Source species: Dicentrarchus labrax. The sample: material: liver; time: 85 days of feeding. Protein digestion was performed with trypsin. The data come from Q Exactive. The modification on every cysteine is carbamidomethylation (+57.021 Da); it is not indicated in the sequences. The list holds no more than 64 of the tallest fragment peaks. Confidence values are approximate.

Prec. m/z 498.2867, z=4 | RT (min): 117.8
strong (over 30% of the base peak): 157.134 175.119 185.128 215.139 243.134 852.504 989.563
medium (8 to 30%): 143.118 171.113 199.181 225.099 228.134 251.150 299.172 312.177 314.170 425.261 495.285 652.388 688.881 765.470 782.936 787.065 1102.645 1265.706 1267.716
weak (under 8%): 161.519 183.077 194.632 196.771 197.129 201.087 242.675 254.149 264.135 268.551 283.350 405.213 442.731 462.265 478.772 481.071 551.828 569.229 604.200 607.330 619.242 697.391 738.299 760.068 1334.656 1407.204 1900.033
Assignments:
ion	m/z
y(1)	175.119
y(2)	312.177
y(3)	425.261
y(5)	652.388
y(6)	765.470
y(7)	852.504
y(8)	989.563
y(8)(2+)	495.285
y(9)	1102.645
y(9)(2+)	551.828
y(10)	1265.706
y(11)(2+)	697.391
b(2)	185.128
y(11)-NH3(2+)	688.881
a(2)	157.134
int(AV-CO)	143.118
int(AV)	171.113
int(EA-H2O)	183.077
int(EA)	201.087
int(LE-CO)	215.139
int(HS)	225.099
int(VQ)	228.134
int(LE)	243.134
int(LH)	251.150
int(AVQ)	299.172
int(LEA)	314.170
int(QYL)	405.213
Peptide candidates: {"ALLEAVQYLHSLNIIHR": "near certain"}
Backbone bonds with an ion: 11 of 16 | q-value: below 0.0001 | Protein match: phosphorylase kinase (phkg2, A0A8C4DN74) | Protein positions: 136-152 | Protein's organism: Dicentrarchus labrax | Observed mass: 1989.118 Da | Stretches of unproven order: A1-L2, L3-V6, N13-I14